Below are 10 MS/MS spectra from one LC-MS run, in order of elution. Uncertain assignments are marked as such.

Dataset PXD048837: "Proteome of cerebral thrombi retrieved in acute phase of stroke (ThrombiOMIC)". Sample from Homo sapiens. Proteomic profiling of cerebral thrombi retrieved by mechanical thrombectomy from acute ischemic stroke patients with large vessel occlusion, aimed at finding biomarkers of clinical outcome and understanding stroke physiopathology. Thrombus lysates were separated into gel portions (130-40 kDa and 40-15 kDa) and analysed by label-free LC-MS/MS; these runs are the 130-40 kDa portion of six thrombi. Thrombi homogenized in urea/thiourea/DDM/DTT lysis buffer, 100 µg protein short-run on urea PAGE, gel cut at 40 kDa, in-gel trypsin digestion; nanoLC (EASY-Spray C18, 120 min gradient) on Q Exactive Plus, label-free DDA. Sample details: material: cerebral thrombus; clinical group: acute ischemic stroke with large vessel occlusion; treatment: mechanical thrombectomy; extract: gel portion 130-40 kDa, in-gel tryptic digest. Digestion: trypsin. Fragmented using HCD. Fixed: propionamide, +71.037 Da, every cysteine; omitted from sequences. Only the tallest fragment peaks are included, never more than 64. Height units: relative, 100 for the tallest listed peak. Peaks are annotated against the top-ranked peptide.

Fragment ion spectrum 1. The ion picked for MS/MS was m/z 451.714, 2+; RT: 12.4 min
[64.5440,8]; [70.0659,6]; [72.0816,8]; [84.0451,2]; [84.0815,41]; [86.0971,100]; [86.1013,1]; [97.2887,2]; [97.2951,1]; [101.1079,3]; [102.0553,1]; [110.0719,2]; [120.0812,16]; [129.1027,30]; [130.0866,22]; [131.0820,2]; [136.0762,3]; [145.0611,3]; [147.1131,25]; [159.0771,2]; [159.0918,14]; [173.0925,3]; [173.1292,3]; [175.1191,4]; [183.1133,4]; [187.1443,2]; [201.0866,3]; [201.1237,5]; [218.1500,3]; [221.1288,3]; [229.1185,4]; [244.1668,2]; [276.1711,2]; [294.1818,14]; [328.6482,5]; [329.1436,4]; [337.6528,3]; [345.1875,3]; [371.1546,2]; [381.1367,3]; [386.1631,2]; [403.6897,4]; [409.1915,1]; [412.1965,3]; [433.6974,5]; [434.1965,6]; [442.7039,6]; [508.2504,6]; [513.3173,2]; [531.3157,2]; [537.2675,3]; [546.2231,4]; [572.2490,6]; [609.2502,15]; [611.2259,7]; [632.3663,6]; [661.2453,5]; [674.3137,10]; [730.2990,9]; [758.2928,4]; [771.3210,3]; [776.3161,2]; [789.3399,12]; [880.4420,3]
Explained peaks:
y1: 147.11
y2: 294.18
y6: 674.31
y7: 789.34
b2: 229.12
b6: 609.25
y1-H2O: 129.10
y1-NH3: 130.09
y2-H2O: 276.17
y6-NH3++: 329.14
a2: 201.12
int GS: 145.06
int GSVD(+21.98): 381.14
V immonium: 72.08
K-NH3 immonium: 84.08
L/I immonium: 86.10
K immonium: 101.11
F immonium: 120.08
Peptide call: LDGSVDFK with a sodium ion in place of a proton (+21.982 Da); the site is not settled
How sure: 90%
Taxon: Homo sapiens | Observed mass: 901.413 Da

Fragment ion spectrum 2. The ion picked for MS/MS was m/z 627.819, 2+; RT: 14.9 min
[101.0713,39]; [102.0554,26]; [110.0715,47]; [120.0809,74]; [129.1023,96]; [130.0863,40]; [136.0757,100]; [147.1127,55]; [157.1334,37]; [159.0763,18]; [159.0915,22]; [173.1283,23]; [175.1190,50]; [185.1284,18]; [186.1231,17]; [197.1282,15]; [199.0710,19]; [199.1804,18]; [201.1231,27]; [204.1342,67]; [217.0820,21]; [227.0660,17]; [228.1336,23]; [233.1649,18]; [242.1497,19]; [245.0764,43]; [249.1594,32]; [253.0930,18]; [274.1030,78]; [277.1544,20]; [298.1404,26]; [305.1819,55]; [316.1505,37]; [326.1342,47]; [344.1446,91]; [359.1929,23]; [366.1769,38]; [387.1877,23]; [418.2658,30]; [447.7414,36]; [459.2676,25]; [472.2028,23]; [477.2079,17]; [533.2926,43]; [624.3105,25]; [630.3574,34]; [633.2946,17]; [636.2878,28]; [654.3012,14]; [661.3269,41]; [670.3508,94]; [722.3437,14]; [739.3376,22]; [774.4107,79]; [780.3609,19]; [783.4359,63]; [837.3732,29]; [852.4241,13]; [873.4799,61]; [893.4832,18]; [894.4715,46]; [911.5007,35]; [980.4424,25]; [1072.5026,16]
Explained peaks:
y1: 147.11
y2: 204.13
y3: 305.18
y4: 418.27
y5: 533.29
y6: 670.35
y7: 783.44
y8: 911.50
b2: 245.08
b3: 344.14
b4: 472.20
b6: 722.34
b7: 837.37
y1-H2O: 129.10
y1-NH3: 130.09
y2-H2O: 186.12
y8-H2O: 893.48
y8-NH3: 894.47
y8-NH3++: 447.74
b2-H2O: 227.07
b3-H2O: 326.13
a2: 217.08
a3: 316.15
int TG: 159.08
int TV-CO: 173.13
int TV: 201.12
int VQ: 228.13
int QI: 242.15
int HD: 253.09
int IHD: 366.18
int DITG: 387.19
Q immonium: 101.07
H immonium: 110.07
Peptide call: (+27.99)-DTVQIHDITGK
How sure: 75%
Other possibilities: DT(+27.99)VQIHDITGK - 15%
These differ only in where the modification sits.
Taxon: Homo sapiens | Observed mass: 1253.623 Da

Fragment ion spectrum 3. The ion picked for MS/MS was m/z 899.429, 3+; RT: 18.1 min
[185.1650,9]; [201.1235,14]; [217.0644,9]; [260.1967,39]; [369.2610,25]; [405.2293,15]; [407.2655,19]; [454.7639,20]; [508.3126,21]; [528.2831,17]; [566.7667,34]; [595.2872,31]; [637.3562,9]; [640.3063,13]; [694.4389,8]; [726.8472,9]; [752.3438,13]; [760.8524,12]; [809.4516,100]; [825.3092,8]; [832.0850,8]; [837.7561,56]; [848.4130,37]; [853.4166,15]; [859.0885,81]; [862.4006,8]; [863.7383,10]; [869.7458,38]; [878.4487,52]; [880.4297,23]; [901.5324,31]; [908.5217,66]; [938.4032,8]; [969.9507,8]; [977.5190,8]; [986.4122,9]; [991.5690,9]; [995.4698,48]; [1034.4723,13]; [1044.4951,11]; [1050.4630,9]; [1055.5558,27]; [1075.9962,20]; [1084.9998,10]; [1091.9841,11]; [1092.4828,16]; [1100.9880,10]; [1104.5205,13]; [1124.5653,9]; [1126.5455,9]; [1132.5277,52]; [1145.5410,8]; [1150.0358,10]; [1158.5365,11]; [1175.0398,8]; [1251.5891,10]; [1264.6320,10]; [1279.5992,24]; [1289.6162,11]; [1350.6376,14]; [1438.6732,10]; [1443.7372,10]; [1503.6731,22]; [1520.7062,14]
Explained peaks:
y8: 878.45
y9: 977.52
y12: 1264.63
y13: 1438.67
b2: 201.12
b11: 1145.54
y24-NH3++: 1289.62
Peptide call: TVSAEALESQELCGTEVPSVPEHGR
How sure: 85%
Other possibilities: another sequence or form - 15%
Calculated mass: 2695.2759 Da | Taxon: Homo sapiens | Observed mass: 2695.265 Da | Order not fixed by the main ion series: T1-V2, S3-E11, G14-E16, P18-R25

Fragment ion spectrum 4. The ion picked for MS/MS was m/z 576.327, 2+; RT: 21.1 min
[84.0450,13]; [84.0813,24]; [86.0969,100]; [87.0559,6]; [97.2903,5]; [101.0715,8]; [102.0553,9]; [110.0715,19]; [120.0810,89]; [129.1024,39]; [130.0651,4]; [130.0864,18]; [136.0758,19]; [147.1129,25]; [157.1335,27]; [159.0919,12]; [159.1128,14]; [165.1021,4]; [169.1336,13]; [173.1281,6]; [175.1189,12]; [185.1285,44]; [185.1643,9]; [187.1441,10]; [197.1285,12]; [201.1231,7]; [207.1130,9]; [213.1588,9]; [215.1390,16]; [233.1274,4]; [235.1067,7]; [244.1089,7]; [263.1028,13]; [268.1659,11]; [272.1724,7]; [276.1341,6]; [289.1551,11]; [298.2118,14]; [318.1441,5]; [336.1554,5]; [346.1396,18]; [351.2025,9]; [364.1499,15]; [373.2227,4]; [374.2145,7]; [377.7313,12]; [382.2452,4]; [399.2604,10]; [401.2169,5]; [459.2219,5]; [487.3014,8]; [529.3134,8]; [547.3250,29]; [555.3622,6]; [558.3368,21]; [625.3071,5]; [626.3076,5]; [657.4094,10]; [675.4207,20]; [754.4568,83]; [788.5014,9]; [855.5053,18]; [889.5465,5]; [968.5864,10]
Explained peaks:
y1: 147.11
y3: 351.20
y5: 547.33
y6: 675.42
y7: 788.50
y8: 889.55
b2: 263.10
b3: 364.15
y1-H2O: 129.10
y1-NH3: 130.09
b3-H2O: 346.14
b4-H2O: 459.22
a2: 235.11
a3: 336.16
int KPVG: 382.25
int PVGF: 401.22
K-NH3 immonium: 84.08
L/I immonium: 86.10
F immonium: 120.08
Peptide call: (+27.99)-SFTIKPVGFK
How sure: 45%
Other possibilities: S(+27.99)FTIKPVGFK - 40%
These differ only in where the modification sits.
Taxon: Homo sapiens | Observed mass: 1150.639 Da

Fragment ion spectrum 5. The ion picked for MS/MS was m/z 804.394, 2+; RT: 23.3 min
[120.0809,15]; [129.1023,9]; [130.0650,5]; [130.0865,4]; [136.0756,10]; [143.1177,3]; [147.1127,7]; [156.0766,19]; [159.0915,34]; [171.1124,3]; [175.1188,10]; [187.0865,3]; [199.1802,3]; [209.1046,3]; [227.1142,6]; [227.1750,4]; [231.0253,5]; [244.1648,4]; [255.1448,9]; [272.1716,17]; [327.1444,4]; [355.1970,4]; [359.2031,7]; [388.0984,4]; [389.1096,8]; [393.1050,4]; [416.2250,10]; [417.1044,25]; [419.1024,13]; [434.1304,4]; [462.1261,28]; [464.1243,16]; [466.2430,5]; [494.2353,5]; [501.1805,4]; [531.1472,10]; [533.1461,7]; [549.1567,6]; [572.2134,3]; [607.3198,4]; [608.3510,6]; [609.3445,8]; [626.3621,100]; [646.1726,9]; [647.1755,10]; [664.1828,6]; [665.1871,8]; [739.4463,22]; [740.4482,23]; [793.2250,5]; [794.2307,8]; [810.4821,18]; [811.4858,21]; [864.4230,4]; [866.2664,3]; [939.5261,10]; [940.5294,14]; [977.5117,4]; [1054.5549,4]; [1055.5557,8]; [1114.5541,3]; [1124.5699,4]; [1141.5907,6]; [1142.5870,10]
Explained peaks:
y1: 156.08
y2: 227.11
y9: 1114.55
b2: 171.11
b5: 494.24
b6: 607.32
b8: 864.42
b9: 977.51
b10: 1124.57
y2-H2O: 209.10
a2: 143.12
a5: 466.24
F immonium: 120.08
Peptide call: GLDAHLEQIFQEAH
How sure: 90%
Calculated mass: 1606.7740 Da | Taxon: Homo sapiens | Observed mass: 1606.773 Da | Order not fixed by the main ion series: G1-L2, D3-H5, E7-Q8, Q11-E12

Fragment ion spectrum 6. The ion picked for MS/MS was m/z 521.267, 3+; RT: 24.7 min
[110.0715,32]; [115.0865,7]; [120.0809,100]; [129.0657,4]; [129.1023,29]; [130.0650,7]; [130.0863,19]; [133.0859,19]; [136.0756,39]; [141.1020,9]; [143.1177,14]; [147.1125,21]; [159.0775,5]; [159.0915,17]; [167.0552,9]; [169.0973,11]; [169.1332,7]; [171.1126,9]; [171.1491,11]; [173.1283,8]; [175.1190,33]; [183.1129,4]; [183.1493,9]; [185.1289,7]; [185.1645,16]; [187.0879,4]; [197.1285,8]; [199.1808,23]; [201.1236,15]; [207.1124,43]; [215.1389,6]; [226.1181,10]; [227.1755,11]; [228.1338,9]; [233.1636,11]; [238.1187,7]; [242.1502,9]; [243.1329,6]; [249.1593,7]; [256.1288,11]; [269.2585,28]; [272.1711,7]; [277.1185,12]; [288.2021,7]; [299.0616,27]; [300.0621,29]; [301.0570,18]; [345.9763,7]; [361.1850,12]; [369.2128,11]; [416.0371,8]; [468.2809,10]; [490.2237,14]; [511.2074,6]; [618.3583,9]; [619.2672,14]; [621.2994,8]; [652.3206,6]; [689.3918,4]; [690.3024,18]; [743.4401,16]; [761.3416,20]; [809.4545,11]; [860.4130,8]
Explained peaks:
y1: 175.12
y3: 361.19
y5: 619.27
y6: 690.30
y7: 761.34
y8: 860.41
b5: 490.22
a2: 207.11
int PAS-H2O: 238.12
int VAA: 242.15
int PAS: 256.13
int PASL: 369.21
int PASLV: 468.28
F immonium: 120.08
Peptide call: SFPASLVVAAEEGER
How sure: 99%
Calculated mass: 1560.7784 Da | Taxon: Homo sapiens | Observed mass: 1560.779 Da | Order not fixed by the main ion series: S1-S5, L6-V7, G13-E14

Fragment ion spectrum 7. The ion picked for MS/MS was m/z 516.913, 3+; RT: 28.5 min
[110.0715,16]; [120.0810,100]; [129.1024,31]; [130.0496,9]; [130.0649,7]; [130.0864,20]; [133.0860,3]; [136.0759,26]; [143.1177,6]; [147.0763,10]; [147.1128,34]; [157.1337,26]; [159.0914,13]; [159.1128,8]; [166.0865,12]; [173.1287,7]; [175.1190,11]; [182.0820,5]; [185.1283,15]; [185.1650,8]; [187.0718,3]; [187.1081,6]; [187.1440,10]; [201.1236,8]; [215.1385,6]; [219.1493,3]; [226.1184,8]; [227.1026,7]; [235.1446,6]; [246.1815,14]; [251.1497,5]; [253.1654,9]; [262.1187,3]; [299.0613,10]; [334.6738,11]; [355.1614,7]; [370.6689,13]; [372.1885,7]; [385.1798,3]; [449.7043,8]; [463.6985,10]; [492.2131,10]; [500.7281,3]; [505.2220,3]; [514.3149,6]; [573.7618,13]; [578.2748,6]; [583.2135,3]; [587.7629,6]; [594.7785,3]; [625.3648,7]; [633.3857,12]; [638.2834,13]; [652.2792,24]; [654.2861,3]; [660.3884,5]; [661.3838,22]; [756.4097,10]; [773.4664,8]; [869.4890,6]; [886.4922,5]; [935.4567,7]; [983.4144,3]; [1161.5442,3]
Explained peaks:
y1: 147.11
y2: 246.18
y10++: 594.78
b3: 262.12
y1-H2O: 129.10
y1-NH3: 130.09
F immonium: 120.08
Peptide call: GGFVLLDGETFEVK plus a calcium ion in place of two protons (+37.947 Da), site not determined
How sure: 40%
Other possibilities: another sequence or form - 60%
Observed mass: 1547.717 Da

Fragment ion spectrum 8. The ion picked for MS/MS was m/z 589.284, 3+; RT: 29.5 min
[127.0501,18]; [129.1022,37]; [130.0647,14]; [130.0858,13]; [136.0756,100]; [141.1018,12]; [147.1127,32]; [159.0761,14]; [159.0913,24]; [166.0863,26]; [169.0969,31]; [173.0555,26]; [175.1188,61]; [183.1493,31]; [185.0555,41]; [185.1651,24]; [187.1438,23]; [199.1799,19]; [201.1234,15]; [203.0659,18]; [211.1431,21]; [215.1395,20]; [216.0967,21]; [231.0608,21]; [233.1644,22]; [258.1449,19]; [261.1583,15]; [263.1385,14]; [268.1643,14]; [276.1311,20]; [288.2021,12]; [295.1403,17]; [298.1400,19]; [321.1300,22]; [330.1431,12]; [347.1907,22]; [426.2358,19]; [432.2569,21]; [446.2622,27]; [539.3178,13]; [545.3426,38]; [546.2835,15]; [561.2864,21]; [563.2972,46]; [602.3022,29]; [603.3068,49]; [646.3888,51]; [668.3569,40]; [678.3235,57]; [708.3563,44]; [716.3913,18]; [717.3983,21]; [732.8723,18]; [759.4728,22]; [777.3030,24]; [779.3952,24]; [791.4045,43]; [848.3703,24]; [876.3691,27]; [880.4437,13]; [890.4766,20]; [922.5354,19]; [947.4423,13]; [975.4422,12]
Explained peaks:
y1: 175.12
y2: 288.20
y4: 432.26
y5: 563.30
y6: 678.32
y7: 791.40
y8: 890.48
y14++: 732.87
b2: 173.06
b8: 777.30
b9: 876.37
b10: 975.44
a9: 848.37
a10: 947.44
int SGL: 258.14
int VPA: 268.16
Peptide call: GDEEGVPAVVIDMSGLR + a sodium ion in place of a proton (+21.982 Da) (site open)
How sure: 90%
Taxon: Homo sapiens | Observed mass: 1764.830 Da

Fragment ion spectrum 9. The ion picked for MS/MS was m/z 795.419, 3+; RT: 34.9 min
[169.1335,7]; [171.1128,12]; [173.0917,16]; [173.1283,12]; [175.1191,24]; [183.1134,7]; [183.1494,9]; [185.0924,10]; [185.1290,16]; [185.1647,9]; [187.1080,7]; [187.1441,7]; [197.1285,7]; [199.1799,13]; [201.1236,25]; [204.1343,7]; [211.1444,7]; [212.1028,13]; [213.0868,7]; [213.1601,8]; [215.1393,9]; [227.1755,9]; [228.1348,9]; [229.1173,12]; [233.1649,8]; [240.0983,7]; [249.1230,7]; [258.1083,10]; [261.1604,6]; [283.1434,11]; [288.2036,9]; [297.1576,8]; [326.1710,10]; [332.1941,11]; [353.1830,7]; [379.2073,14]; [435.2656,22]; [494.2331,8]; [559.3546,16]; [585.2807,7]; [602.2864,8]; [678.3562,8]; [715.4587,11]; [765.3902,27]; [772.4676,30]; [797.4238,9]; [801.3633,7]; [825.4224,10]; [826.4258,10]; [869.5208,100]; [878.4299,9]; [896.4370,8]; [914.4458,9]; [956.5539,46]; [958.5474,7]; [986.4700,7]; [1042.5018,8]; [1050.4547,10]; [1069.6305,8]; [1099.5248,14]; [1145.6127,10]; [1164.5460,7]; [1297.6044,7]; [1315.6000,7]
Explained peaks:
y1: 175.12
y2: 288.20
y5: 559.35
y8: 772.47
y9: 869.52
y9++: 435.27
y10: 956.55
y11: 1069.63
b2: 173.09
b8: 801.36
b9: 914.45
b14: 1315.60
b9-H2O: 896.44
b14-H2O: 1297.60
int LG: 171.11
int LS-CO: 173.13
int LS-H2O: 183.11
int PL-CO: 183.15
int SP: 185.09
int AL: 185.13
int TL-CO: 187.14
int TL-H2O: 197.13
int LL-CO: 199.18
int LS: 201.12
int PL: 211.14
int PGG: 212.10
int DP: 213.09
int TL: 215.14
int LL: 227.18
int GVA: 228.13
int LD: 229.12
int EGA-H2O: 240.10
int EGA: 258.11
int DPL: 326.17
Peptide call: TASDPLDTLGSEGALSPGGVASLLR
How sure: 99%
Calculated mass: 2383.2231 Da | Observed mass: 2383.235 Da | Order not fixed by the main ion series: T1-A2, S3-T8, G10-A14, G18-V20, A21-L23

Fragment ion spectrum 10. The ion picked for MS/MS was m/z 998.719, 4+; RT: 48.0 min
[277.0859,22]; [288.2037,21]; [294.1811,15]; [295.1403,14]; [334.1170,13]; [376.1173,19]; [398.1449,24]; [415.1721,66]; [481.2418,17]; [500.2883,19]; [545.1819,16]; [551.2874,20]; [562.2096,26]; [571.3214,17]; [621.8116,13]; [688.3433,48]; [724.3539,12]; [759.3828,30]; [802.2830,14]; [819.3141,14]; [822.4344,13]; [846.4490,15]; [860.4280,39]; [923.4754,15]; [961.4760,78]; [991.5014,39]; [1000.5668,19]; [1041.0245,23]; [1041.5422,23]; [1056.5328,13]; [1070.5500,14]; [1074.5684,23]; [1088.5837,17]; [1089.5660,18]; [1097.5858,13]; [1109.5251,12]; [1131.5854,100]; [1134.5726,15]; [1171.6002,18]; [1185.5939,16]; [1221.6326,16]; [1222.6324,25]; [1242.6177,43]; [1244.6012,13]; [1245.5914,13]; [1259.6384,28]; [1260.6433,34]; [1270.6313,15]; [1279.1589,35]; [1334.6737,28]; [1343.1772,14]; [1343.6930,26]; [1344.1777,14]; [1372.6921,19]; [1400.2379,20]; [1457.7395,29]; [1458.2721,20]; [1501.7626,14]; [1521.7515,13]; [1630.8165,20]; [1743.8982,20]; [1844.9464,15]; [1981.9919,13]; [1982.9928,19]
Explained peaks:
y2: 294.18
y4: 551.29
y5: 688.34
y6: 759.38
y7: 860.43
y8: 961.48
y8++: 481.24
y9: 1074.57
y10: 1131.59
y11: 1259.64
y13: 1501.76
y14: 1630.82
y15: 1743.90
y16: 1844.95
y17: 1981.99
y17++: 991.50
y18++: 1041.02
y19++: 1097.59
y21++: 1221.63
y22++: 1279.16
y23++: 1343.18
y26++: 1521.75
b3: 415.17
b4: 562.21
b7: 819.31
y9-H2O: 1056.53
y11-NH3: 1242.62
y11-NH3++: 621.81
y19-H2O++: 1088.58
y22-NH3++: 1270.63
y23-NH3++: 1334.67
b3-NH3: 398.14
b4-NH3: 545.18
b7-NH3: 802.28
int M(+15.99)E: 277.09
int MED: 376.12
y11 isotope: 1260.64
y17 isotope: 1982.99
Peptide call: NNWM(+15.99)EGAMEDLQDTFIVHTIEEIQGLTTAHEQFK
How sure: 99%
Calculated mass: 3990.8404 Da | Taxon: Homo sapiens | Observed mass: 3990.847 Da | Order not fixed by the main ion series: N1-W3, E5-A7, E9-L11, T14-F15, E22-I23, E31-Q32, F33-K34